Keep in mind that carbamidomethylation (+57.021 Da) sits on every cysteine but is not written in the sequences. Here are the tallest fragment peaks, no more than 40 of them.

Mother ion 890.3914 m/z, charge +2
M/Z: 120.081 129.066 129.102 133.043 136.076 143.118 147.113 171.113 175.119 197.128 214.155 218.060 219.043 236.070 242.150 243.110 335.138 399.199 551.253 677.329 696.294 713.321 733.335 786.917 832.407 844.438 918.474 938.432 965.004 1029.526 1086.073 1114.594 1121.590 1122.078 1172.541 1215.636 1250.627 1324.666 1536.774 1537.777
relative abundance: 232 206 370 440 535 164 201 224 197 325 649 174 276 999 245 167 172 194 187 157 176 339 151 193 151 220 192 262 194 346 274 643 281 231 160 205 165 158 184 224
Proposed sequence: NQGVQGEPQYACLVCG
P(correct): 90%
Mods: only the fixed ones; Monoisotopic mass: 1778.7716 Da; Error: -1.9 ppm; Intensity explained: 35%; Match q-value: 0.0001
Ion assignments:
236.070 → y2
335.138 → y3
243.110 → b2
399.199 → b4
713.321 → b7
938.432 → b9
1172.541 → b11
218.060 → y2-H2O
696.294 → b7-NH3
733.335 → int(PQYACL)
133.043 → imm. C(cam)
136.076 → imm. Y
Likely co-fragmented peptide: QISSFTPVLQECIQK (2+, m/z 889.46): y1 147.113, b2 242.150, y5 677.329, y7 918.474, y9 1114.594, y10 1215.636, y13 1536.774

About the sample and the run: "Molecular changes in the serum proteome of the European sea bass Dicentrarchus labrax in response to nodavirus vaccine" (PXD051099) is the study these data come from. Sample organism: Dicentrarchus labrax. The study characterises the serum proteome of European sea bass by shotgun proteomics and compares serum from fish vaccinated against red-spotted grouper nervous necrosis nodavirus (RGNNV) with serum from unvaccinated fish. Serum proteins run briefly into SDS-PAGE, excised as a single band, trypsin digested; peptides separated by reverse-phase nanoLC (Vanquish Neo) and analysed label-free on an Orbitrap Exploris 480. Cleavage enzyme: trypsin. Spectra were acquired on Orbitrap Exploris 480.